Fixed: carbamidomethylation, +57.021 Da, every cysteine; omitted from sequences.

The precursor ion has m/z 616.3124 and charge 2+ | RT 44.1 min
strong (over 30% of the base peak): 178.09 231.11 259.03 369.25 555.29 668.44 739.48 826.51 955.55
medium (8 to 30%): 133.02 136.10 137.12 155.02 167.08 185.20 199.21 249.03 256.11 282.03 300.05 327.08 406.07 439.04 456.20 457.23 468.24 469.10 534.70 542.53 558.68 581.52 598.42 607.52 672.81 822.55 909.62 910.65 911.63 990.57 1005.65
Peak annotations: 167.08 y1-H2O | 185.20 y1 | 249.03 a2 | 256.11 y2 | 406.07 b3 | 456.20 y4 | 555.29 y5 | 607.52 precursor-H2O^2+ | 668.44 y6 | 739.48 y7 | 826.51 y8 | 955.55 y9
Best match: EFESAIVEAAR[+10.0083]
Chance of being right: 0.99
Molecular formula: C47[13C]6H84N10[15N]4O19
Share of listed intensity explained: 44%
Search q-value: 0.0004
Source protein: Spliceosome associated factor 3, U4/U6 recycling protein (SART3, Q15020)
Taxon: Homo sapiens
Neutral mass: 1230.610 Da
Residues the ladder does not order: E1-F2, E8-A9

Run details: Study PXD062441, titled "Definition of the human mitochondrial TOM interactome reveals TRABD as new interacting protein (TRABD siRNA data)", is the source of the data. organism=Homo sapiens. Sample conditions: strain: HEK293 Flp-In T-REx; material: whole cell lysate; medium: SILAC DMEM high glucose with 10% dialyzed FBS; time: 72 h after siRNA transfection; silac mix: TRABD siRNA versus non-targeting siRNA. Proteins were subjected to digestion with trypsin. Mass spectrometer: Orbitrap Ascend. Fragmentation method: HCD. Fragment tolerance: 0.5 m/z.